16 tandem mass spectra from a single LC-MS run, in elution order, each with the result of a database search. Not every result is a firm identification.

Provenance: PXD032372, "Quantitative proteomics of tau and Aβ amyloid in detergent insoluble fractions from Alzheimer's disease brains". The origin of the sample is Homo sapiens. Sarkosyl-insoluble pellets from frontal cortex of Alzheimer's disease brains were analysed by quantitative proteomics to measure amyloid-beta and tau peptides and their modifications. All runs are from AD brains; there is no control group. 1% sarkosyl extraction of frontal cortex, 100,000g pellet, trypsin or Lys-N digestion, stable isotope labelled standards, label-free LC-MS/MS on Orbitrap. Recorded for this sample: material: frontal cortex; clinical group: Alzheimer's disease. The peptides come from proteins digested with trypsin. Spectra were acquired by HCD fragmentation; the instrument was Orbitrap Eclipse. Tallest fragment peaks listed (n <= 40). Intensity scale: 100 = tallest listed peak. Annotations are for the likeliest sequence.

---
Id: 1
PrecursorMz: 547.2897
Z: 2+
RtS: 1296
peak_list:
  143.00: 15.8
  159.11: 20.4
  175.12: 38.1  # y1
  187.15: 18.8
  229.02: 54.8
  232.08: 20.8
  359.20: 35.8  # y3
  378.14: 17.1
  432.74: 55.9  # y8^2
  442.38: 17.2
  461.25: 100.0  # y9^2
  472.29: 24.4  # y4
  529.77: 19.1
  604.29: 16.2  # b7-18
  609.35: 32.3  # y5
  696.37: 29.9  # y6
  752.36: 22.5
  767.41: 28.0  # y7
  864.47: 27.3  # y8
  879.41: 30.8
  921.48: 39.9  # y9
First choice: ATGPASHISPR
Est. probability: 99%
Competing matches: none
Chemical formula: C46H76N16O15 | Monoisotopic mass: 1092.5676 Da | Precursor error: -2.5 ppm | Explained intensity: 64% | From protein: Calcium/calmodulin-dependent protein kinase kinase 1 (CAMKK1, Q8N5S9)

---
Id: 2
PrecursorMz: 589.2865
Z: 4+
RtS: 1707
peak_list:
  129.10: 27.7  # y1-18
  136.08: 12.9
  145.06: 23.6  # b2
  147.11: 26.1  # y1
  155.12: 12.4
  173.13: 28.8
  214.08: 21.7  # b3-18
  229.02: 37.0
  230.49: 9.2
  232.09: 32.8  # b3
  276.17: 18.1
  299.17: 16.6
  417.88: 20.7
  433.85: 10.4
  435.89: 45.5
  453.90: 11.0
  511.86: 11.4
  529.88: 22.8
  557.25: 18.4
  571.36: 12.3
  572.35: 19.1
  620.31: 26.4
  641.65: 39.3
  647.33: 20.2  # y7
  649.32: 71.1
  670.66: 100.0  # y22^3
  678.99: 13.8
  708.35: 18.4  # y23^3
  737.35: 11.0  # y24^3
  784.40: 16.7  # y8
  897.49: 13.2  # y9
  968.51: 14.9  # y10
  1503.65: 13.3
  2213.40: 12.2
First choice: SGSISGM(ox)AGGR(me)GSGGHALHAGSEGVK
Est. probability: 30%
Competing matches: none

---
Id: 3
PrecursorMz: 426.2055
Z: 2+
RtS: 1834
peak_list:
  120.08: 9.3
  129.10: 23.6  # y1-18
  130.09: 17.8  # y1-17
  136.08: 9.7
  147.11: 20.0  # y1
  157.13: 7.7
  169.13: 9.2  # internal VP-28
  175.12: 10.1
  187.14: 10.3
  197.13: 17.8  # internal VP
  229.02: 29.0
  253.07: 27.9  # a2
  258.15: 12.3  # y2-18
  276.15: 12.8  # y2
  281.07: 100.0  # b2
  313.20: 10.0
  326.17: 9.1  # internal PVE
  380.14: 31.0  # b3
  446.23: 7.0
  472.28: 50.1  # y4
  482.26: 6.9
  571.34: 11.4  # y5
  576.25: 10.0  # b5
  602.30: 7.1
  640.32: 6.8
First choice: C(pyrocam)HVPVEK
Est. probability: 70%
Competing matches: none

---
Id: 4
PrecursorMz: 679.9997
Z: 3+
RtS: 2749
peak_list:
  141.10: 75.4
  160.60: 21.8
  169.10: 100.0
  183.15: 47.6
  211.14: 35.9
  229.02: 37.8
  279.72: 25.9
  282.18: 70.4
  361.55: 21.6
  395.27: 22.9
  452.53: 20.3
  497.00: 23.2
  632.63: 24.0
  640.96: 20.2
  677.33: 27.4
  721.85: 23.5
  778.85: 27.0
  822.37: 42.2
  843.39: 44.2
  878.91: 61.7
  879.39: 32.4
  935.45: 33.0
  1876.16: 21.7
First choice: no peptide assigned

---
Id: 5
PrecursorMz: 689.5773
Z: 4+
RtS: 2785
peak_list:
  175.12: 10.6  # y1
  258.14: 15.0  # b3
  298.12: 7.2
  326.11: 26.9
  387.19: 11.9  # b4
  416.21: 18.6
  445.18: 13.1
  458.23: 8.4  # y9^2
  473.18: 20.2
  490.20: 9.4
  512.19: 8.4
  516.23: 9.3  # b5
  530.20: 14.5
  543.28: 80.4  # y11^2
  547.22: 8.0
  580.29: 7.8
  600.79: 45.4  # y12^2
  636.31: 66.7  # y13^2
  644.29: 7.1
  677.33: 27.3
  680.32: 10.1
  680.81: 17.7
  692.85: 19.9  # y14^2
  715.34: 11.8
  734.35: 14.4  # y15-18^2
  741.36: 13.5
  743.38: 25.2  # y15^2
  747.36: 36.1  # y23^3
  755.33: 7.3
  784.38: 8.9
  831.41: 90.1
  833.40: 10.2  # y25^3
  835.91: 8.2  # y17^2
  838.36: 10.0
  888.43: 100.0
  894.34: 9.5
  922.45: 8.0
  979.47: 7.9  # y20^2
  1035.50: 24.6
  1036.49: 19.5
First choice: SGLEEPGKDGDGQTLAN(deam)GLGPGGDSNRR
Est. probability: 90%
Competing matches: none
Chemical formula: C110H179N37O46 | Monoisotopic mass: 2754.2805 Da | Precursor error: -0.1 ppm | Explained intensity: 43% | From protein: Liprin-alpha-3 (PPFIA3, O75145)

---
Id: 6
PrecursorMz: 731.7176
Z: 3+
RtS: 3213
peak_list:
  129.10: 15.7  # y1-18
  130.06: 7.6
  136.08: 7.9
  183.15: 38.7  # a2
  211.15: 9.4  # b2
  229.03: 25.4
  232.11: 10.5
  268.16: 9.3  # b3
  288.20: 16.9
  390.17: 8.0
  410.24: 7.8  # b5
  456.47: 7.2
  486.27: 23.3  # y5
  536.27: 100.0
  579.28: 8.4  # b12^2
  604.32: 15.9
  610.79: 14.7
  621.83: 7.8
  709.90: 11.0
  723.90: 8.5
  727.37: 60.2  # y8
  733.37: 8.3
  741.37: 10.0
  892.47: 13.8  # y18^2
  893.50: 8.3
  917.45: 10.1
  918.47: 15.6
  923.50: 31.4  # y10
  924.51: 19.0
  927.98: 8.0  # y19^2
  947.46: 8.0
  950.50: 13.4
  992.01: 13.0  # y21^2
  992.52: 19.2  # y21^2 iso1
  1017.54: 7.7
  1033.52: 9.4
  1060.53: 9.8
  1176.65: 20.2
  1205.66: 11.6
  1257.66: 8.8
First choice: PLGAAPQAEHQGLPVPGSPGGQK
Est. probability: 90%
Competing matches: none
Chemical formula: C96H153N29O30 | Monoisotopic mass: 2192.1338 Da | Precursor error: -1.3 ppm | Explained intensity: 39% | From protein: Centrosomal protein of 170 kDa protein B (CEP170B, Q9Y4F5)

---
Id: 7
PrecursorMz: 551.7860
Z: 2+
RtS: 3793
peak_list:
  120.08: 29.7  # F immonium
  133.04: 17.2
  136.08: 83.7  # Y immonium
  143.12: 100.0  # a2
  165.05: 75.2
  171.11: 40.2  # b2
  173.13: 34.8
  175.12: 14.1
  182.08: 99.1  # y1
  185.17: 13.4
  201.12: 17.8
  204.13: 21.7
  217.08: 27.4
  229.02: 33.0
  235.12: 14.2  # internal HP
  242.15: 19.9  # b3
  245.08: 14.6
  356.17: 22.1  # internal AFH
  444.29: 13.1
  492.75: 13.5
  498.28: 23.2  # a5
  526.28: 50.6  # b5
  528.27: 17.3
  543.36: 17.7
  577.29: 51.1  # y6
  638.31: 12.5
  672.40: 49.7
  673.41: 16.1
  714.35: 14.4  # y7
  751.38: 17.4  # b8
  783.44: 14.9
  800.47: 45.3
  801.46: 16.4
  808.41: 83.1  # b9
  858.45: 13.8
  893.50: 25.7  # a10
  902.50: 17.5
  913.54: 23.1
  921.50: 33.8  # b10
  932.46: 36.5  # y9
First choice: AVAFHPAGGLY
Est. probability: 99%
Competing matches: none
Chemical formula: C53H75N13O13 | Monoisotopic mass: 1101.5607 Da | Precursor error: -3.0 ppm | Explained intensity: 58% | From protein: WD repeat-containing protein 47 (WDR47, O94967)

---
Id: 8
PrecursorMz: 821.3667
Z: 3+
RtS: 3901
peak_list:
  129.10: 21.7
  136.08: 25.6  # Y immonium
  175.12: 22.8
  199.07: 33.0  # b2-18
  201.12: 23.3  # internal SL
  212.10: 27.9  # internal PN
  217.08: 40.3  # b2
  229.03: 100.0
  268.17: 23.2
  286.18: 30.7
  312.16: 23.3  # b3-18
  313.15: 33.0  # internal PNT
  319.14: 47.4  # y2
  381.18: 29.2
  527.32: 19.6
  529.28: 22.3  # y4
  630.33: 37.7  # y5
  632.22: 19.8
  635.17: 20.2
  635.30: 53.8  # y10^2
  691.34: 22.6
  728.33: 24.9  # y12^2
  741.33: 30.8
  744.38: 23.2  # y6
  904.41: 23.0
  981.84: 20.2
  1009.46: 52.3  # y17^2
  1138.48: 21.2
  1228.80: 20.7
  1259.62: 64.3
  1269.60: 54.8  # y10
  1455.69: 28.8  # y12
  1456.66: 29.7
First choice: ESLDPNTSYGEPYQHNTPLHY
Est. probability: 90%
Competing matches: none
Chemical formula: C109H152N28O38 | Monoisotopic mass: 2461.0822 Da | Precursor error: -1.6 ppm | Explained intensity: 51% | From protein: Ankyrin repeat and IBR domain-containing protein 1 (ANKIB1, Q9P2G1)

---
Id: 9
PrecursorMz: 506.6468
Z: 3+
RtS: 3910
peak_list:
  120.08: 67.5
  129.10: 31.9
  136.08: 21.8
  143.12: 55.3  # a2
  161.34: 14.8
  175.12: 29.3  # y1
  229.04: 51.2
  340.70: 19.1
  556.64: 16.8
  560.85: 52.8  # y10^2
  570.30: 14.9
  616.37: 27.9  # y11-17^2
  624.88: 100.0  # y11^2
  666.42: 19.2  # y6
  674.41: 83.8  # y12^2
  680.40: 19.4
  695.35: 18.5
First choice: GIVQGQLRPLLAPR
Est. probability: 90%
Competing matches: none
Chemical formula: C68H120N22O17 | Monoisotopic mass: 1516.9202 Da | Precursor error: -1.1 ppm | Explained intensity: 57% | From protein: Probable E3 ubiquitin-protein ligase HERC1 (HERC1, Q15751)

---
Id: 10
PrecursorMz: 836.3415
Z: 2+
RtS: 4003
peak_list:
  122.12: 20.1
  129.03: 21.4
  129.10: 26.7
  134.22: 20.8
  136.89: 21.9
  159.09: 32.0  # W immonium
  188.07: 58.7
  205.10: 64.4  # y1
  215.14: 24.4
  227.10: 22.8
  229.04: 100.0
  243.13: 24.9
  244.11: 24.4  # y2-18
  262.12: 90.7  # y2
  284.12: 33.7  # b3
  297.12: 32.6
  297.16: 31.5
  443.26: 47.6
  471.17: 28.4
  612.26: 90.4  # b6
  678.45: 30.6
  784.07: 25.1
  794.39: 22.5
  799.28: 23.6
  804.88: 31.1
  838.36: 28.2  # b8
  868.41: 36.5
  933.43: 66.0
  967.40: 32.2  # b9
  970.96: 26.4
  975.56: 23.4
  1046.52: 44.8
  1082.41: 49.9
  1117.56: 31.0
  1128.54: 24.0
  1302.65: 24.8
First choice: APDAQEPEEDEAGAGW
Est. probability: 90%
Competing matches: none
Chemical formula: C70H98N18O30 | Monoisotopic mass: 1670.6696 Da | Precursor error: -0.7 ppm | Explained intensity: 30% | From protein: PiggyBac transposable element-derived protein 5 (PGBD5, Q8N414)

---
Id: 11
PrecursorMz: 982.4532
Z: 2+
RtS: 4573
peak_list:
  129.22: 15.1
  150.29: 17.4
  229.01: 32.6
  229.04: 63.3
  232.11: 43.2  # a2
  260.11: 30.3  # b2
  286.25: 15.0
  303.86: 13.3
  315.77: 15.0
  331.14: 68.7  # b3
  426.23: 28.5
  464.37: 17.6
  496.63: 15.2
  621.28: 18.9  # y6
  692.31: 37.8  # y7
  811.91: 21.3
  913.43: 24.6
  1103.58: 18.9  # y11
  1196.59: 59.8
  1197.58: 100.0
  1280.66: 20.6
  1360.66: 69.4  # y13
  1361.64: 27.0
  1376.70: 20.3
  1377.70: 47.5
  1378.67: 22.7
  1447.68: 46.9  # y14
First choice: C(cam)VAWSPC(cam)GQLLATGSNDK
Est. probability: 90%
Competing matches: none
Chemical formula: C82H130N24O28S2 | Monoisotopic mass: 1962.8928 Da | Precursor error: -0.5 ppm | Explained intensity: 37% | From protein: WD repeat-containing protein 47 (WDR47, O94967)

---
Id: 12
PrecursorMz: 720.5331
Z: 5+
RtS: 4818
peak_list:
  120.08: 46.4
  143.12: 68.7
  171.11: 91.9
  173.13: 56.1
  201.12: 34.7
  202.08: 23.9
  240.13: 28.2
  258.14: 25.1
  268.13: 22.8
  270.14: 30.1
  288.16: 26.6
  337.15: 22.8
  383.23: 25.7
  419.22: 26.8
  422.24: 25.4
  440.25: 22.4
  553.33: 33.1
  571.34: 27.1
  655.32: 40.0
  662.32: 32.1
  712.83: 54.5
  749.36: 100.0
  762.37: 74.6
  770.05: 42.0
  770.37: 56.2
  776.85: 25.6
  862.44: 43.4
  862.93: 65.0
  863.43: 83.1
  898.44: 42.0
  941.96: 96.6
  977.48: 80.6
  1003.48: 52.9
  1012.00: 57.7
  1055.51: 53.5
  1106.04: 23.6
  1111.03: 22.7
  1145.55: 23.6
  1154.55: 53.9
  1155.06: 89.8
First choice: unidentified

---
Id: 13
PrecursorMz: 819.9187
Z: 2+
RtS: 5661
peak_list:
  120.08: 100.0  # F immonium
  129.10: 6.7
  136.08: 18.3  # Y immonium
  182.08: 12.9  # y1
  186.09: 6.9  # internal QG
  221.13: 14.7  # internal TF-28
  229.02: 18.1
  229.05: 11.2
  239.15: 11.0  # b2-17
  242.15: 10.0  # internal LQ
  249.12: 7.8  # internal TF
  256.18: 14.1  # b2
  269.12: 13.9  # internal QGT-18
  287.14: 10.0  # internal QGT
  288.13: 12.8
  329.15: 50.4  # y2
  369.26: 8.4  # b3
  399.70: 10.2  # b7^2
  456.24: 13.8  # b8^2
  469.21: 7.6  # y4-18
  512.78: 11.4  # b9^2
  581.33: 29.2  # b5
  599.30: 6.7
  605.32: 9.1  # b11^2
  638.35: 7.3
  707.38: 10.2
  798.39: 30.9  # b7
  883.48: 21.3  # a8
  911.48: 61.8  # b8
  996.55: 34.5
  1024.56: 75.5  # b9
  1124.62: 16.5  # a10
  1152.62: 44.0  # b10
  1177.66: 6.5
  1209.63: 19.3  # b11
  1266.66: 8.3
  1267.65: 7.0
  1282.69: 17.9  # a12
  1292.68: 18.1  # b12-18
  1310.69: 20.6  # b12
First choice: VRLPDGC(cam)LLQGTFY
Est. probability: 99%
Competing matches: none
Chemical formula: C74H115N19O21S | Monoisotopic mass: 1637.8236 Da | Precursor error: -0.4 ppm | Explained intensity: 84% | From protein: UBX domain-containing protein 6 (UBXN6, Q9BZV1)

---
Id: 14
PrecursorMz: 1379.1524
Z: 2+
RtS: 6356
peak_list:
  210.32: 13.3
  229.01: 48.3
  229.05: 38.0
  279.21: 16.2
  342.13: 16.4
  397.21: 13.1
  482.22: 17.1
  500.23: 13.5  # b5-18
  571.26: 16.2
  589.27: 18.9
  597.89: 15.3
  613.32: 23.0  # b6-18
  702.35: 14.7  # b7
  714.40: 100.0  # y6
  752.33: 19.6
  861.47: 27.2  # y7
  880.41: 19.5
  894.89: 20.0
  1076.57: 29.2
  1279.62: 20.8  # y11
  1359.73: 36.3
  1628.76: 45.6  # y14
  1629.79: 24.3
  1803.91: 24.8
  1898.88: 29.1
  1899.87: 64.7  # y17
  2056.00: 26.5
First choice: ELTSSLAGVGDVSFDSDSQ(deam)FPLDELK
Est. probability: 25%
Competing matches: none

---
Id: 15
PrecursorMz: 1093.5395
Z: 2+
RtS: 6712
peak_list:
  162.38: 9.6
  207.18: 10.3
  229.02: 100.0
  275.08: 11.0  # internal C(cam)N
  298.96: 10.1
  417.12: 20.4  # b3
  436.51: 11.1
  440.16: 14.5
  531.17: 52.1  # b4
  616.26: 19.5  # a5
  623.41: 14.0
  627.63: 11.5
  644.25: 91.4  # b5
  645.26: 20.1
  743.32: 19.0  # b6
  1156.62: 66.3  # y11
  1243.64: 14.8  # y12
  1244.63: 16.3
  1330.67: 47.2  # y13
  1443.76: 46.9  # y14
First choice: C(pyrocam)LC(cam)NLVLSSPVAQMLAAEAR
Est. probability: 40%
Competing matches: none

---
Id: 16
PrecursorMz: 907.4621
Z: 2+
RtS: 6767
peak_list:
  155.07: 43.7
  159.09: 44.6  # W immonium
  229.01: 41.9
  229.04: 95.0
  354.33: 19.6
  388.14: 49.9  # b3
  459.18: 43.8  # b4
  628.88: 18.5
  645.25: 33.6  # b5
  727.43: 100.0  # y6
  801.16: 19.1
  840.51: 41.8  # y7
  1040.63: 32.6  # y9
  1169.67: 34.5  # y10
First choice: C(pyrocam)LMAWESIIPLLQEK
Est. probability: 35%
Competing matches: none